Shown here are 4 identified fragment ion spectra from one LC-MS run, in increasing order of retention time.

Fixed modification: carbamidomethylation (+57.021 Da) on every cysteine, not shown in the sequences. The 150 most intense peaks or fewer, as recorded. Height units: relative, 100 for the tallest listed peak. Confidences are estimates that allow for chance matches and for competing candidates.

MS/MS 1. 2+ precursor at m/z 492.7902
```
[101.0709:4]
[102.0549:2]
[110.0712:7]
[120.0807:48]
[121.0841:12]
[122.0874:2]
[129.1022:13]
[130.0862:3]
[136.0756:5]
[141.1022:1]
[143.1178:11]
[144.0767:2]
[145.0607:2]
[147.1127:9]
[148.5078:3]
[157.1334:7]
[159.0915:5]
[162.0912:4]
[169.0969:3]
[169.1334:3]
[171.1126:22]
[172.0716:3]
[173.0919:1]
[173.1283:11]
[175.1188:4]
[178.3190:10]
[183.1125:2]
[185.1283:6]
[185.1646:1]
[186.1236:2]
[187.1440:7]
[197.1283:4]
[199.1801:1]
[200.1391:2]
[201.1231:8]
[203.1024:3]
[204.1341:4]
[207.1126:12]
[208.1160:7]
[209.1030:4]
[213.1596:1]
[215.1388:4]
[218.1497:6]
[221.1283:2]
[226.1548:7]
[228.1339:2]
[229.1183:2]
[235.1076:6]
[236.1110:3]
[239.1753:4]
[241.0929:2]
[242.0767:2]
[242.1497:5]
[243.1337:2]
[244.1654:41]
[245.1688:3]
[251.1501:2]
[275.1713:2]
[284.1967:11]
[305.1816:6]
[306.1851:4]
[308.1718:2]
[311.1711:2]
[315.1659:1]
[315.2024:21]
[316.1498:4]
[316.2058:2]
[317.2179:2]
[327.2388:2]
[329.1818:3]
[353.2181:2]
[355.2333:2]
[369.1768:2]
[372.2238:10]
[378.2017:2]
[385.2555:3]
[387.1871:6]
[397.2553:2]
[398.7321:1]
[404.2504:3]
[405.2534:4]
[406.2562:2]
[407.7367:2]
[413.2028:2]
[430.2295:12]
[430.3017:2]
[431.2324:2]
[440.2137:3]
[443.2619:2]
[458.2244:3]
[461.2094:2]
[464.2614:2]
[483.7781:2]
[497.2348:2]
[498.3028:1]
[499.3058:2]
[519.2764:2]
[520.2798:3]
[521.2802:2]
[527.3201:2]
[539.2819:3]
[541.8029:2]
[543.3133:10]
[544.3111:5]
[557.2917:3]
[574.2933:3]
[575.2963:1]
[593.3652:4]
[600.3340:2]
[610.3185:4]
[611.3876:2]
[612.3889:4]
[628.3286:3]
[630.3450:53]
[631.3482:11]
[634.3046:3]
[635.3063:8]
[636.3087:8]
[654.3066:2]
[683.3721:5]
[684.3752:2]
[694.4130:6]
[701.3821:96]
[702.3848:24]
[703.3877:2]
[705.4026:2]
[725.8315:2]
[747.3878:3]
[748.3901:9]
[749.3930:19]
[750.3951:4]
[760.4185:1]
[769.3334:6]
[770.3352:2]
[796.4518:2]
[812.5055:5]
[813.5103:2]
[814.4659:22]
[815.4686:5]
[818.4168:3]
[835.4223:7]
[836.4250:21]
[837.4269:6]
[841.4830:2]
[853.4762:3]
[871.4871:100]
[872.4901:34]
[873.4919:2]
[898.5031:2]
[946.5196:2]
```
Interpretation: IGIASLDAPK (prob. 99%)
Share of listed intensity explained: 58%; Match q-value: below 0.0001; Order not fixed by the main ion series: none
Peak assignments: 147.1127 -> y(1); 244.1654 -> y(2); 315.2024 -> y(3); 430.2295 -> y(4); 543.3133 -> y(5); 630.3450 -> y(6); 701.3821 -> y(7); 814.4659 -> y(8); 407.7367 -> y(8) 2+; 871.4871 -> y(9); 171.1126 -> b(2); 284.1967 -> b(3); 355.2333 -> b(4); 129.1022 -> y(1)-H2O; 130.0862 -> y(1)-NH3; 226.1548 -> y(2)-H2O; 413.2028 -> y(4)-NH3; 683.3721 -> y(7)-H2O; 796.4518 -> y(8)-H2O; 398.7321 -> y(8)-H2O 2+; 853.4762 -> y(9)-H2O; 143.1178 -> a(2); 327.2388 -> a(4); 141.1022 -> internal AP-CO; 157.1334 -> internal IA-CO; 169.0969 -> internal AP; 173.1283 -> internal SL-CO; 183.1125 -> internal SL-H2O; 185.1283 -> internal IA; 201.1231 -> internal SL; 229.1183 -> internal LD; 242.1497 -> internal GIA; 316.1498 -> internal SLD; 329.1818 -> internal GIAS; 387.1871 -> internal ASLD; 245.1688 -> y(2) M+1; 316.2058 -> y(3) M+1; 431.2324 -> y(4) M+1; 631.3482 -> y(6) M+1; 684.3752 -> y(7)-H2O M+1; 702.3848 -> y(7) M+1; 703.3877 -> y(7) M+2; 815.4686 -> y(8) M+1; 872.4901 -> y(9) M+1; 873.4919 -> y(9) M+2
Probable co-eluting peptide: SGFTYLVAK/2 at m/z 493.27, with 145.0607 -> b(2); 218.1497 -> y(2); 317.2179 -> y(3); 430.3017 -> y(4); 593.3652 -> y(5); 694.4130 -> y(6); 841.4830 -> y(7); 898.5031 -> y(8)

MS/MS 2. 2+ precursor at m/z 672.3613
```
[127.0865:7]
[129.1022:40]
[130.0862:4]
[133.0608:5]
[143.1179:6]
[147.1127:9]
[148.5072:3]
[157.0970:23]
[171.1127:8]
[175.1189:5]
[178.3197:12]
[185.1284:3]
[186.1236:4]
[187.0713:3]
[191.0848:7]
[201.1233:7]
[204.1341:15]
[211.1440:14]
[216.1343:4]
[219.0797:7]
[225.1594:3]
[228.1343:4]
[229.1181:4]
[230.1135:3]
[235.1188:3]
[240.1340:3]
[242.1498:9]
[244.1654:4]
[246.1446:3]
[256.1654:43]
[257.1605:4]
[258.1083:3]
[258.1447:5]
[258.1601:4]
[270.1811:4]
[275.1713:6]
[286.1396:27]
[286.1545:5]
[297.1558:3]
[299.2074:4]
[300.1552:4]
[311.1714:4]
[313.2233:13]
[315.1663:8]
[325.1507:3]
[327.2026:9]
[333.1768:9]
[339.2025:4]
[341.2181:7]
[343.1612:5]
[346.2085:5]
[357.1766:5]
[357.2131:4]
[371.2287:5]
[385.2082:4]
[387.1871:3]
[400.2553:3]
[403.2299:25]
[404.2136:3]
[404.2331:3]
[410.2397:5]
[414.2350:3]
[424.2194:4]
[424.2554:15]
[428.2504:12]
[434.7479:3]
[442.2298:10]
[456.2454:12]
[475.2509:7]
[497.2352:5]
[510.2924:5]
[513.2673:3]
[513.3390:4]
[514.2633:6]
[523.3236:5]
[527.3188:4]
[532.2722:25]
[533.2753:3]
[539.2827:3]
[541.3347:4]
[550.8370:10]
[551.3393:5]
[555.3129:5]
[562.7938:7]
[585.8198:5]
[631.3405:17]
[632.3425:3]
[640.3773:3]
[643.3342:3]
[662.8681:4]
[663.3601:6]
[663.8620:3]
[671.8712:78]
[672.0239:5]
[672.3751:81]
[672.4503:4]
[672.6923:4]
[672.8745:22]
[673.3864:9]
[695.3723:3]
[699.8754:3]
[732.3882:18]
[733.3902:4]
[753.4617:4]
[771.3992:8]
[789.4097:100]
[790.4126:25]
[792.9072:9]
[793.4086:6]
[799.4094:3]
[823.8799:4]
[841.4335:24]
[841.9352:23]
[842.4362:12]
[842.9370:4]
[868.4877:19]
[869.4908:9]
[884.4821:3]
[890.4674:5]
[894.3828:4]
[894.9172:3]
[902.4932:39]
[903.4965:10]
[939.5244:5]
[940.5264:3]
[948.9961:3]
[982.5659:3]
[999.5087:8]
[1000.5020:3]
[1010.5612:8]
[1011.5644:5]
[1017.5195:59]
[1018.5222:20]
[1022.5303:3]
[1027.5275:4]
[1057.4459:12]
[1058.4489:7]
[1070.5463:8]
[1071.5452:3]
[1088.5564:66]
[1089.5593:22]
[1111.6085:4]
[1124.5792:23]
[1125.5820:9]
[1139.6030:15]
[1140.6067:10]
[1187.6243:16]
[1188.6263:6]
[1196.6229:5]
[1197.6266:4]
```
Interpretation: GVVADLGTVEGAQK (prob. 99%)
Share of listed intensity explained: 50%; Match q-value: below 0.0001; Order not fixed by the main ion series: G1-V2
Peak assignments: 147.1127 -> y(1); 275.1713 -> y(2); 346.2085 -> y(3); 403.2299 -> y(4); 532.2722 -> y(5); 631.3405 -> y(6); 732.3882 -> y(7); 789.4097 -> y(8); 902.4932 -> y(9); 1017.5195 -> y(10); 1088.5564 -> y(11); 1187.6243 -> y(12); 157.0970 -> b(2); 256.1654 -> b(3); 327.2026 -> b(4); 442.2298 -> b(5); 555.3129 -> b(6); 130.0862 -> y(1)-NH3; 257.1605 -> y(2)-H2O; 258.1447 -> y(2)-NH3; 514.2633 -> y(5)-H2O; 771.3992 -> y(8)-H2O; 884.4821 -> y(9)-H2O; 999.5087 -> y(10)-H2O; 1070.5463 -> y(11)-H2O; 424.2194 -> b(5)-H2O; 695.3723 -> b(8)-H2O; 129.1022 -> a(2); 299.2074 -> a(4); 414.2350 -> a(5); 527.3188 -> a(6); 663.3601 -> precursor-H2O 2+; 143.1179 -> internal VA-CO; 171.1127 -> internal VA; 187.0713 -> internal AD; 201.1233 -> internal TV; 229.1181 -> internal DL; 258.1083 -> internal EGA; 270.1811 -> internal VVA; 286.1396 -> internal VAD; 300.1552 -> internal ADL; 357.1766 -> internal ADLG; 371.2287 -> internal LGTV; 385.2082 -> internal VVAD; 387.1871 -> internal DLGT; 404.2331 -> y(4) M+1; 533.2753 -> y(5) M+1; 632.3425 -> y(6) M+1; 663.8620 -> precursor-H2O 2+ M+1; 733.3902 -> y(7) M+1; 790.4126 -> y(8) M+1; 903.4965 -> y(9) M+1; 1018.5222 -> y(10) M+1; 1071.5452 -> y(11)-H2O M+1; 1089.5593 -> y(11) M+1; 1188.6263 -> y(12) M+1

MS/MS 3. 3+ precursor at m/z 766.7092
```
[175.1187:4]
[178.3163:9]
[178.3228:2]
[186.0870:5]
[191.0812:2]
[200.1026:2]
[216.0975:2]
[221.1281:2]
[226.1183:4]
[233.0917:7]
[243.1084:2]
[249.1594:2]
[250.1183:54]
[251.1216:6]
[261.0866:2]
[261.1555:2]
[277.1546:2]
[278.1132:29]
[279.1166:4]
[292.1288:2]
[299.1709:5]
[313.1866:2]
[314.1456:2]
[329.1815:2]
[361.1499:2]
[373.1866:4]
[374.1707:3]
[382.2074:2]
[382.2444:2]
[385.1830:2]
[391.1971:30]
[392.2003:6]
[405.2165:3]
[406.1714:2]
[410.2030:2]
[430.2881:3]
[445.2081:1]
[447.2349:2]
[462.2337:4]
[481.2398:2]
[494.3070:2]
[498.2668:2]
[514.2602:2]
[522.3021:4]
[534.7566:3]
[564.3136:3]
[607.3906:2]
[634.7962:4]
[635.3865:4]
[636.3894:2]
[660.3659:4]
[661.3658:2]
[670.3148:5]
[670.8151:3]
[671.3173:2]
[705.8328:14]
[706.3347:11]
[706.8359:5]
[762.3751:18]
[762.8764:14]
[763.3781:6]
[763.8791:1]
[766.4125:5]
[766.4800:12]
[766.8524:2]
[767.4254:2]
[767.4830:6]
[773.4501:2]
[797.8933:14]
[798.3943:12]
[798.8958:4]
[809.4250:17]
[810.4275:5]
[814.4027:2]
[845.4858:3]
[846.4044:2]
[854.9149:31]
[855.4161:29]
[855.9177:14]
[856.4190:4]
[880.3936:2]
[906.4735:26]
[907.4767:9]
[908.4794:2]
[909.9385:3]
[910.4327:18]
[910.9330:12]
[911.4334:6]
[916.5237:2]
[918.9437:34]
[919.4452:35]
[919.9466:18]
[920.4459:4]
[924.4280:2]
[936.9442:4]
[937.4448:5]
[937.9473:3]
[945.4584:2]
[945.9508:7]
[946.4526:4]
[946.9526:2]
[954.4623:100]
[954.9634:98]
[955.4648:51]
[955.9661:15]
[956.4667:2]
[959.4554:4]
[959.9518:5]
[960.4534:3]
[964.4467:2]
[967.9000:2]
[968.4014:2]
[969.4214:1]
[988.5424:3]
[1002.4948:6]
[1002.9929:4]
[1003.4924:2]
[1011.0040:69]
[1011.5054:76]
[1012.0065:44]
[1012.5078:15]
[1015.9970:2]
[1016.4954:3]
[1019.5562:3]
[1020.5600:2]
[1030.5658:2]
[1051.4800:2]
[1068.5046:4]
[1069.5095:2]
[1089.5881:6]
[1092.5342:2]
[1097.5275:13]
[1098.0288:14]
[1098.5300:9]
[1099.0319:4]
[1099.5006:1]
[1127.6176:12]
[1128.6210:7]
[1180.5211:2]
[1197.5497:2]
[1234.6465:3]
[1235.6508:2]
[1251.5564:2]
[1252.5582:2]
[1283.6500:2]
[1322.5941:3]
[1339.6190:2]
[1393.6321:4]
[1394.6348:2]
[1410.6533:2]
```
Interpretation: NYLAQNAIAAAESGDYSEVRR (prob. 99%)
Share of listed intensity explained: 80%; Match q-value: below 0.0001; Order not fixed by the main ion series: S13-D15, Y16-E18, V19-R20
Peak assignments: 175.1187 -> y(1); 430.2881 -> y(3); 809.4250 -> y(6); 405.2165 -> y(6) 2+; 1068.5046 -> y(9); 534.7566 -> y(9) 2+; 1197.5497 -> y(10); 634.7962 -> y(11) 2+; 1339.6190 -> y(12); 670.3148 -> y(12) 2+; 1410.6533 -> y(13); 705.8328 -> y(13) 2+; 762.3751 -> y(14) 2+; 797.8933 -> y(15) 2+; 854.9149 -> y(16) 2+; 918.9437 -> y(17) 2+; 954.4623 -> y(18) 2+; 1011.0040 -> y(19) 2+; 1092.5342 -> y(20) 2+; 278.1132 -> b(2); 391.1971 -> b(3); 462.2337 -> b(4); 964.4467 -> y(8)-NH3; 1051.4800 -> y(9)-NH3; 1180.5211 -> y(10)-NH3; 1251.5564 -> y(11)-NH3; 1322.5941 -> y(12)-NH3; 1393.6321 -> y(13)-NH3; 846.4044 -> y(16)-NH3 2+; 909.9385 -> y(17)-H2O 2+; 910.4327 -> y(17)-NH3 2+; 945.4584 -> y(18)-H2O 2+; 945.9508 -> y(18)-NH3 2+; 1002.4948 -> y(19)-NH3 2+; 261.0866 -> b(2)-NH3; 373.1866 -> b(3)-H2O; 374.1707 -> b(3)-NH3; 445.2081 -> b(4)-NH3; 250.1183 -> a(2); 186.0870 -> internal NA; 200.1026 -> internal AQ; 243.1084 -> internal QN; 249.1594 -> internal YL-CO; 277.1546 -> internal YL; 299.1709 -> internal NAI; 313.1866 -> internal LAQ; 314.1456 -> internal AQN; 385.1830 -> internal AQNA; 251.1216 -> a(2) M+1; 279.1166 -> b(2) M+1; 392.2003 -> b(3) M+1; 670.8151 -> y(12) 2+ M+1; 671.3173 -> y(12) 2+ M+2; 706.3347 -> y(13) 2+ M+1; 706.8359 -> y(13) 2+ M+2; 762.8764 -> y(14) 2+ M+1; 763.3781 -> y(14) 2+ M+2; 763.8791 -> y(14) 2+ M+3; 798.3943 -> y(15) 2+ M+1; 798.8958 -> y(15) 2+ M+2; 810.4275 -> y(6) M+1; 855.4161 -> y(16) 2+ M+1; 855.9177 -> y(16) 2+ M+2; 856.4190 -> y(16) 2+ M+3; 910.9330 -> y(17)-NH3 2+ M+1; 911.4334 -> y(17)-NH3 2+ M+2; 919.4452 -> y(17) 2+ M+1; 919.9466 -> y(17) 2+ M+2; 920.4459 -> y(17) 2+ M+3; 946.4526 -> y(18)-NH3 2+ M+1; 946.9526 -> y(18)-NH3 2+ M+2; 954.9634 -> y(18) 2+ M+1; 955.4648 -> y(18) 2+ M+2; 955.9661 -> y(18) 2+ M+3; 1002.9929 -> y(19)-NH3 2+ M+1; 1003.4924 -> y(19)-NH3 2+ M+2; 1011.5054 -> y(19) 2+ M+1; 1012.0065 -> y(19) 2+ M+2; 1012.5078 -> y(19) 2+ M+3; 1069.5095 -> y(9) M+1; 1252.5582 -> y(11)-NH3 M+1; 1394.6348 -> y(13)-NH3 M+1
Probable co-eluting peptide: AGYNPNAAITLWNK/2 at m/z 766.90, with 261.1555 -> y(2); 292.1288 -> b(3); 406.1714 -> b(4); 447.2349 -> y(3); 661.3658 -> y(5); 845.4858 -> y(7); 916.5237 -> y(8); 1030.5658 -> y(9); 1127.6176 -> y(10)

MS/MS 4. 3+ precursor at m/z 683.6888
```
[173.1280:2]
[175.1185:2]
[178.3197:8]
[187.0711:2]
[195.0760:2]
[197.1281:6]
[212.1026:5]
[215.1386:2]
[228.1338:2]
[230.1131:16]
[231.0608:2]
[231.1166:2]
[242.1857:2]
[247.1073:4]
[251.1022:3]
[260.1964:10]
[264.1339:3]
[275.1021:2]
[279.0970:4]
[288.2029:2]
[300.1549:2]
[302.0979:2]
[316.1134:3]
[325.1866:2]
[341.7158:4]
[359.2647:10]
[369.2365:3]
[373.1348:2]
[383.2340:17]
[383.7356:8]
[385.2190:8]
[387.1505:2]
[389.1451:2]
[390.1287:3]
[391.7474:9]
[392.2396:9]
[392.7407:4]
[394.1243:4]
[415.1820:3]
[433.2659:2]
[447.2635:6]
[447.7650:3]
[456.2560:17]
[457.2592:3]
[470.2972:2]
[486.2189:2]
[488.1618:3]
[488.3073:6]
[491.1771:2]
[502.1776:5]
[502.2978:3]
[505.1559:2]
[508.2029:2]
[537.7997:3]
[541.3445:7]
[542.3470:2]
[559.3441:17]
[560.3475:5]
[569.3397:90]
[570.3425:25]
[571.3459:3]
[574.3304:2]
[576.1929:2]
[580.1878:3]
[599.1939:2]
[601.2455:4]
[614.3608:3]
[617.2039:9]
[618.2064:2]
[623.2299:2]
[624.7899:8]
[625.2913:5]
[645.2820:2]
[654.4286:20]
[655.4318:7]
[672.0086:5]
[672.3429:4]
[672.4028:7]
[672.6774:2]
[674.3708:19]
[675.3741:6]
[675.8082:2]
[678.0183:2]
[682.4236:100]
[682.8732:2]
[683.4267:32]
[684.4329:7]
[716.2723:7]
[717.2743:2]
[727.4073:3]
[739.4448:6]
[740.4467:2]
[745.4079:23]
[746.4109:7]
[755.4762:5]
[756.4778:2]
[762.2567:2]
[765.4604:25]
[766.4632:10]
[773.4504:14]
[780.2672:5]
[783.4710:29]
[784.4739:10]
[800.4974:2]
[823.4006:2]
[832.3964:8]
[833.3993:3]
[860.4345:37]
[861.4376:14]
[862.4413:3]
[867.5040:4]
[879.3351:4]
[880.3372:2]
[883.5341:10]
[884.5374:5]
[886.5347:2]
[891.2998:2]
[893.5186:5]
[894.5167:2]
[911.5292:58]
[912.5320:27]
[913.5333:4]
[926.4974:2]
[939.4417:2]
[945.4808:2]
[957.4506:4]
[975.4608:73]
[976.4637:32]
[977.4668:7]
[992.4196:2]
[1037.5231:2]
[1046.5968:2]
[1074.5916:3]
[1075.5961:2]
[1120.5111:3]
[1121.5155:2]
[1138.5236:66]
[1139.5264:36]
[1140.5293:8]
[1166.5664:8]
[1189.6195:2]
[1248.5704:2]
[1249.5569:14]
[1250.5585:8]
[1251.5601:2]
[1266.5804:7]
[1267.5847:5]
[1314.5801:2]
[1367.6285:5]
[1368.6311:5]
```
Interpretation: RLDALLTQYDDADAEVLK (prob. 99%)
Share of listed intensity explained: 72%; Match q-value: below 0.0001; Order not fixed by the main ion series: R1-D3, L17-K18
Peak assignments: 260.1964 -> y(2); 359.2647 -> y(3); 488.3073 -> y(4); 559.3441 -> y(5); 674.3708 -> y(6); 745.4079 -> y(7); 860.4345 -> y(8); 975.4608 -> y(9); 1138.5236 -> y(10); 1266.5804 -> y(11); 1367.6285 -> y(12); 385.2190 -> b(3); 456.2560 -> b(4); 569.3397 -> b(5); 341.7158 -> b(6) 2+; 783.4710 -> b(7); 392.2396 -> b(7) 2+; 911.5292 -> b(8); 1074.5916 -> b(9); 537.7997 -> b(9) 2+; 1189.6195 -> b(10); 242.1857 -> y(2)-H2O; 470.2972 -> y(4)-H2O; 957.4506 -> y(9)-H2O; 1120.5111 -> y(10)-H2O; 1248.5704 -> y(11)-H2O; 1249.5569 -> y(11)-NH3; 624.7899 -> y(11)-H2O 2+; 675.8082 -> y(12)-NH3 2+; 765.4604 -> b(7)-H2O; 383.2340 -> b(7)-H2O 2+; 893.5186 -> b(8)-H2O; 447.2635 -> b(8)-H2O 2+; 541.3445 -> a(5); 755.4762 -> a(7); 883.5341 -> a(8); 1046.5968 -> a(9); 678.0183 -> precursor-NH3 3+; 187.0711 -> internal DA; 197.1281 -> internal LT-H2O; 212.1026 -> internal TQ-H2O; 215.1386 -> internal LT; 230.1131 -> internal TQ; 231.0608 -> internal DD; 251.1022 -> internal YD-CO; 279.0970 -> internal YD; 300.1549 -> internal LDA; 302.0979 -> internal DDA; 316.1134 -> internal DAE; 373.1348 -> internal DADA; 387.1505 -> internal ADAE; 394.1243 -> internal YDD; 415.1820 -> internal DAEV; 508.2029 -> internal TQYD; 231.1166 -> internal TQ M+1; 383.7356 -> b(7)-H2O 2+ M+1; 392.7407 -> b(7) 2+ M+1; 447.7650 -> b(8)-H2O 2+ M+1; 457.2592 -> b(4) M+1; 542.3470 -> a(5) M+1; 560.3475 -> y(5) M+1; 570.3425 -> b(5) M+1; 571.3459 -> b(5) M+2; 625.2913 -> y(11)-H2O 2+ M+1; 675.3741 -> y(6) M+1; 746.4109 -> y(7) M+1; 756.4778 -> a(7) M+1; 766.4632 -> b(7)-H2O M+1; 784.4739 -> b(7) M+1; 861.4376 -> y(8) M+1; 862.4413 -> y(8) M+2; 884.5374 -> a(8) M+1; 894.5167 -> b(8)-H2O M+1; 912.5320 -> b(8) M+1; 913.5333 -> b(8) M+2; 976.4637 -> y(9) M+1; 977.4668 -> y(9) M+2; 1075.5961 -> b(9) M+1; 1121.5155 -> y(10)-H2O M+1; 1139.5264 -> y(10) M+1; 1140.5293 -> y(10) M+2; 1250.5585 -> y(11)-NH3 M+1; 1251.5601 -> y(11)-NH3 M+2; 1267.5847 -> y(11) M+1; 1368.6311 -> y(12) M+1

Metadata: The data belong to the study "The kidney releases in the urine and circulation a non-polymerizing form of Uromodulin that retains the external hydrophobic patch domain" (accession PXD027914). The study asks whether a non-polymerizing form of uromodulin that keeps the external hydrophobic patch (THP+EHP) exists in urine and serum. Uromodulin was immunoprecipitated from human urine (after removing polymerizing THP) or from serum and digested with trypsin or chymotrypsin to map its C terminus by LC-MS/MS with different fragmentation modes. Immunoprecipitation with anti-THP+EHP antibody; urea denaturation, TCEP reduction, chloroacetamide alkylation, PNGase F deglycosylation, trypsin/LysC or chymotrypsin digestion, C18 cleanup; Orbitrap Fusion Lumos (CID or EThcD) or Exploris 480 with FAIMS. Protease used: trypsin. How were the ions fragmented? By HCD.